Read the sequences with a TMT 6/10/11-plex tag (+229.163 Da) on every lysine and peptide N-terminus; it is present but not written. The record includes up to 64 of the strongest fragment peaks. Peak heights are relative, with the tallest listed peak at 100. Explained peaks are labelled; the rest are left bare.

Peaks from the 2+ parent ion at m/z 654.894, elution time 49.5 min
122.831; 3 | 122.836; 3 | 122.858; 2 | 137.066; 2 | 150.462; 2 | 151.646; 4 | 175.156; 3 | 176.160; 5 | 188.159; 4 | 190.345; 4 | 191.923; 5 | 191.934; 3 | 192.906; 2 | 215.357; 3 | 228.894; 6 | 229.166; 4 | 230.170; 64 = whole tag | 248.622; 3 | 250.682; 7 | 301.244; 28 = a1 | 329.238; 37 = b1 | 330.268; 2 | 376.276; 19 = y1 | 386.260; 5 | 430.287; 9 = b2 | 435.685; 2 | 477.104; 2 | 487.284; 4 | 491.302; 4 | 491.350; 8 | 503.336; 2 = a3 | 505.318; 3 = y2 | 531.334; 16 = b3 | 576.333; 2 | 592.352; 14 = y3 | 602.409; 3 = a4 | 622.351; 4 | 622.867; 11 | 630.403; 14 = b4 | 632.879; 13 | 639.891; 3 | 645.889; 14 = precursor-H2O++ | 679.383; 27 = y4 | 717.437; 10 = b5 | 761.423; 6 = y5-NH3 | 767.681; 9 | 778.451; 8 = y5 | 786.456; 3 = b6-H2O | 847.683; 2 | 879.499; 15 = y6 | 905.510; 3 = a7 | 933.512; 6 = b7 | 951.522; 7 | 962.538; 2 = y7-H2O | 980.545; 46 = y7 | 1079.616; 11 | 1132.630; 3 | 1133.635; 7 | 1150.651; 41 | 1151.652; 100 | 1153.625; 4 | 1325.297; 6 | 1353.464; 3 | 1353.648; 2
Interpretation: VTTVSSEK, probability 99%
Mods: only the fixed ones; Elemental formula: C51[13C]8H103N11[15N]2O19; Calculated mass: 1307.7702 Da; Measured neutral mass: 1307.773 Da

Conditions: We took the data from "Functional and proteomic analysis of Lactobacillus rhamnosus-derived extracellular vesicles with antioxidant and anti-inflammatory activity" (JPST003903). This one is from Lacticaseibacillus rhamnosus. Experimental condition: strain: BS-Pro-8 (KCTC 15876BP); material: bacterial vesicles (extracellular vesicles and cell-derived vesicles, pooled); method: TMT 6-plex, nano-LC C18, Orbitrap Exploris 480; tmt channels: extracellular vesicles and cell-derived vesicles. Digestion of the proteins employed trypsin. Fragmentation by HCD.